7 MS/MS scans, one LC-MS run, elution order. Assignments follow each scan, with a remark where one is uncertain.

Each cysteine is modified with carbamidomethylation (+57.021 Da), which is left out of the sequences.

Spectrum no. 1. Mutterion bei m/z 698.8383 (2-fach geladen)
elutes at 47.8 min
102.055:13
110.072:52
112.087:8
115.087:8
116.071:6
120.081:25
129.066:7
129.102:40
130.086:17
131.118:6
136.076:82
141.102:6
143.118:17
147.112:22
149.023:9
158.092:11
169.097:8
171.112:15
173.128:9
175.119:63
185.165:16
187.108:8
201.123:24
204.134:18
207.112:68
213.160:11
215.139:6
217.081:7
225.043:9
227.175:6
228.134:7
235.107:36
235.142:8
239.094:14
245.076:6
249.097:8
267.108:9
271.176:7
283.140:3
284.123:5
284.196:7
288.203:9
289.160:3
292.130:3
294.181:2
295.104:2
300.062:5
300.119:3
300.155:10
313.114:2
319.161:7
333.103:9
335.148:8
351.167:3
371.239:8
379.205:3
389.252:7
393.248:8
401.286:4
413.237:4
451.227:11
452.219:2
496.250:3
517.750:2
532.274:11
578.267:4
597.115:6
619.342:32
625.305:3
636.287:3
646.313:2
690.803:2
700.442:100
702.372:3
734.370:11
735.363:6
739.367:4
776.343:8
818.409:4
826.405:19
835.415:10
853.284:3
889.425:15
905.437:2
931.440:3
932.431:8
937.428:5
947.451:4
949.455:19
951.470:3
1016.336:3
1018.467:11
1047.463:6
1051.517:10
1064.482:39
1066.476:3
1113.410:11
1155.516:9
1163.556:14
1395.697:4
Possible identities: no reliable match
Precursor neutral mass: 1395.662 Da

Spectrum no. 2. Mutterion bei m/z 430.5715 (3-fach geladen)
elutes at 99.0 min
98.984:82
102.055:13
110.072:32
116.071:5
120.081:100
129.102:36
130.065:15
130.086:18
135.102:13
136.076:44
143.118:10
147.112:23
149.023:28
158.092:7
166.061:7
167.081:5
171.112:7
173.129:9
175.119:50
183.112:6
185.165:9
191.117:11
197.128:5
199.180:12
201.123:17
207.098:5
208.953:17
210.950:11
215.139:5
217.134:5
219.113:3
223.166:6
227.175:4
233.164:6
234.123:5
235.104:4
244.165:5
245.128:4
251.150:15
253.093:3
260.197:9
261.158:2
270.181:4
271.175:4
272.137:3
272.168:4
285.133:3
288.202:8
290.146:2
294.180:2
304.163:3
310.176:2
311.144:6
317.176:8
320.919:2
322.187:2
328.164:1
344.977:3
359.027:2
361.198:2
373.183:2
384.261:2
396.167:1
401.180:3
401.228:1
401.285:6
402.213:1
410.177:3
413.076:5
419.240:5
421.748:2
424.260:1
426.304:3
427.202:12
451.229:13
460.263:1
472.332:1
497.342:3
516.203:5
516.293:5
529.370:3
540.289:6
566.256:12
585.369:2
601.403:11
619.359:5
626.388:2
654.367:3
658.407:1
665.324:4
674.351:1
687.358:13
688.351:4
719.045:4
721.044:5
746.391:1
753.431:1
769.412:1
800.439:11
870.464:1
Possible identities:
* FATGIIFIHDR, probability 95%
Precursor error: -0.1 ppm | Precursor neutral mass: 1288.693 Da
Fragment annotation:
175.12 y1
290.15 y2
427.20 y3
540.29 y4
687.36 y5
800.44 y6
219.11 b2
158.09 y1-17
272.14 y2-18
410.18 y3-17
191.12 a2
110.07 imm. H
120.08 imm. F

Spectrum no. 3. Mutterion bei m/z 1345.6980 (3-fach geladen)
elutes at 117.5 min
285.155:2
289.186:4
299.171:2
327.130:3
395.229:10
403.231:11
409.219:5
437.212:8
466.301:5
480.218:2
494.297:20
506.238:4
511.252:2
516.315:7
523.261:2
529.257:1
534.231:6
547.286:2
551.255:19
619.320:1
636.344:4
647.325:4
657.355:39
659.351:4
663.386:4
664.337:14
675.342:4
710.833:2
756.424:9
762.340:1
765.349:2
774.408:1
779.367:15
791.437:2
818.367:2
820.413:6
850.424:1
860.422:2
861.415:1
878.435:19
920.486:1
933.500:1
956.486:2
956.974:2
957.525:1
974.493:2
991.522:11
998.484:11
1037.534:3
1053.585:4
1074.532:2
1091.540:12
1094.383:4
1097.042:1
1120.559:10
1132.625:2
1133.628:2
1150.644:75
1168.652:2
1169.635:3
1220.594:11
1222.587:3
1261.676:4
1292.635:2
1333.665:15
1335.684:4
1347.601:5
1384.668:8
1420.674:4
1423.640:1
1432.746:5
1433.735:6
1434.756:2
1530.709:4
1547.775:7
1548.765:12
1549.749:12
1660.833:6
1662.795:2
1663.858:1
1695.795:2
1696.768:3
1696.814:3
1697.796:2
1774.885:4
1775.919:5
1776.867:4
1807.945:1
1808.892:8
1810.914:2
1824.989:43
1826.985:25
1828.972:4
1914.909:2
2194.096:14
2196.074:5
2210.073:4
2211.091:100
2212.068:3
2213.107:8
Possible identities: no confident match
Precursor neutral mass: 4034.072 Da

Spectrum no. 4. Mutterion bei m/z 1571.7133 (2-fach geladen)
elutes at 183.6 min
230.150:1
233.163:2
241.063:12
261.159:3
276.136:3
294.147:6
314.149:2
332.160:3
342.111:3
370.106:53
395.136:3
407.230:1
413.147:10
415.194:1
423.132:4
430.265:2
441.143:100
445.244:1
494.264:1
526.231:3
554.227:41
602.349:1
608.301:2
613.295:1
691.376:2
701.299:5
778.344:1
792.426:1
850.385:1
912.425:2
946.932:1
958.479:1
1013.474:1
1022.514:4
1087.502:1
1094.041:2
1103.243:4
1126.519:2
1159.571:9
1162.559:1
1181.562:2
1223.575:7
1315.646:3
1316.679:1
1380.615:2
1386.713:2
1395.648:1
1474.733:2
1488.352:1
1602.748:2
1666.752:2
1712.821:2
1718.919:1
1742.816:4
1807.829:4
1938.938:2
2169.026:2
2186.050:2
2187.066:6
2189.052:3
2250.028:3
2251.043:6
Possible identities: no confident match
Precursor neutral mass: 3141.412 Da

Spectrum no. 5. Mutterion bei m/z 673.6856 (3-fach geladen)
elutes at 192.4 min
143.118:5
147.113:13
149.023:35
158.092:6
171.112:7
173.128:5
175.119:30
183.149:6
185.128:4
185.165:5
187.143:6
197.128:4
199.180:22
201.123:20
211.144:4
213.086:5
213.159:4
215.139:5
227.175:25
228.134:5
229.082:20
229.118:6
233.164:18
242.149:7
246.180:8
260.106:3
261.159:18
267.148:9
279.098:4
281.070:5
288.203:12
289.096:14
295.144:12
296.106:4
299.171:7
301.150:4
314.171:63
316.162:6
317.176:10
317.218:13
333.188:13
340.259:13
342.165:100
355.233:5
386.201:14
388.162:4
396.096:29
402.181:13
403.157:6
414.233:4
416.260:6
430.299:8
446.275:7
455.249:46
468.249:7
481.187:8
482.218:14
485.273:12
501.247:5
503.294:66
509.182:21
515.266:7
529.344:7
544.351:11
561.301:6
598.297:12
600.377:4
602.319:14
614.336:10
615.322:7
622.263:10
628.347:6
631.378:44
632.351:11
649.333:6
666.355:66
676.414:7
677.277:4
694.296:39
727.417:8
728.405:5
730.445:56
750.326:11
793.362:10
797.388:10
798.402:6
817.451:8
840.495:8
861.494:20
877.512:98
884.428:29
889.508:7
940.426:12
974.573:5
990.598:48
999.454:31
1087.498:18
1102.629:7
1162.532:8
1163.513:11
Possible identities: none found
Precursor neutral mass: 2018.035 Da

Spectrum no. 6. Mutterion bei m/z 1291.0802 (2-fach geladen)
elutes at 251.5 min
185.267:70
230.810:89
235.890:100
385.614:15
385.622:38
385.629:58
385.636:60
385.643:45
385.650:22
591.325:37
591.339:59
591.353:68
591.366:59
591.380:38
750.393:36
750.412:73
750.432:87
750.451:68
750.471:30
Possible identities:
* HSASAEVKIDEEEMNCCFRLR, probability 55%
Precursor neutral mass: 2580.146 Da
Fragment annotation:
591.37 y4

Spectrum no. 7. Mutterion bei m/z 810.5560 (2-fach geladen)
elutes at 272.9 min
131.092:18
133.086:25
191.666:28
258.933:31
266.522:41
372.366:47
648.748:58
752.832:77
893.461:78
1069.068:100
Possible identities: no reliable match
Precursor neutral mass: 1619.097 Da

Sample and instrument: The specimen is from Schistosoma mansoni. The study maps the proteins of the esophagus and gut of adult Schistosoma mansoni to find vaccine candidates targeted by protective immunity. Dissected esophageal fragments and male heads were compared by shotgun proteomics with the posterior third of the male body, used as a reference proteome for relative quantification. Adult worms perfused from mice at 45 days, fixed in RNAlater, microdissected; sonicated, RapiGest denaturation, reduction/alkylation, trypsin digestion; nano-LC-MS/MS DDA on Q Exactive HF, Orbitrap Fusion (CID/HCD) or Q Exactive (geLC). Experimental condition: material: male head; time: adult, 45 days after mouse infection; sex: male. Proteins were proteolysed with trypsin.